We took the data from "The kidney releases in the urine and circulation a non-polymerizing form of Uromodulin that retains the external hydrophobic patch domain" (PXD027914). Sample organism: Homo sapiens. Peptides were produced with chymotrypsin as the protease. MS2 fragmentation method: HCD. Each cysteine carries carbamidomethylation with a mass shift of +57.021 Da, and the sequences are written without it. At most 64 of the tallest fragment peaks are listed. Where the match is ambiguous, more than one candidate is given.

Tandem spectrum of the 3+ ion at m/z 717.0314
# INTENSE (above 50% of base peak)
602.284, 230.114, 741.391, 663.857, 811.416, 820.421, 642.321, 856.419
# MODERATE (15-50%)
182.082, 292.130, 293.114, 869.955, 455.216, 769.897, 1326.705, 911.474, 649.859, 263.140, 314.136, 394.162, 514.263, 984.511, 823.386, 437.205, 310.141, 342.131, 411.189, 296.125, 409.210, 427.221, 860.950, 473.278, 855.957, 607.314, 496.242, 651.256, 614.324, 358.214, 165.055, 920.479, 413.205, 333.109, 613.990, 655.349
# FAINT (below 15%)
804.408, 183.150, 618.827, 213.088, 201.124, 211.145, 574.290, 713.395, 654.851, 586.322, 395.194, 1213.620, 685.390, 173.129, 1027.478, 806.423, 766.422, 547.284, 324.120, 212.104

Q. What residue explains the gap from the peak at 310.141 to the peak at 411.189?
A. The match is threonine (T): gap 101.048, residue mass 101.048.

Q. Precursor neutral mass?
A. 2148.072 Da, calculated as (m/z − 1.00728) × 3.

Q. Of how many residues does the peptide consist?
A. 18 residues.

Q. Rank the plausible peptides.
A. RDEIQVN(+0.98)KTQIPDTVTQY
ID confidence: 99%
Not ruled out: none

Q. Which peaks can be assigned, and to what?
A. y1 at 182.082 | y2 at 310.141 | y3 at 411.189 | y7 at 823.386 | b4 at 514.263 | b5 at 642.321 | b6 at 741.391 | b7 at 856.419 | b8 at 984.511 | b10 at 1213.620 | b10^2+ at 607.314 | b11 at 1326.705 | b11^2+ at 663.857 | b13^2+ at 769.897 | b14^2+ at 820.421 | b15^2+ at 869.955 | b16^2+ at 920.479 | y2-H2O at 292.130 | y2-NH3 at 293.114 | y3-NH3 at 394.162 | b11-H2O^2+ at 654.851 | b11-NH3^2+ at 655.349 | b14-H2O^2+ at 811.416 | b15-H2O^2+ at 860.950 | b16-H2O^2+ at 911.474 | a5 at 614.324 | a6 at 713.395 | int(TV-CO) at 173.129 | int(IP-CO) at 183.150 | int(TV) at 201.124 | int(IP) at 211.145 | int(TQ-H2O) at 212.104 | int(PD) at 213.088 | int(TQ) at 230.114 | int(PDT-H2O) at 296.125 | int(PDT) at 314.136 | int(PDTV) at 413.205 | int(IPDT) at 427.221

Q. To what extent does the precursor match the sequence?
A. The expected m/z is 717.0306, making the error +1.2 ppm.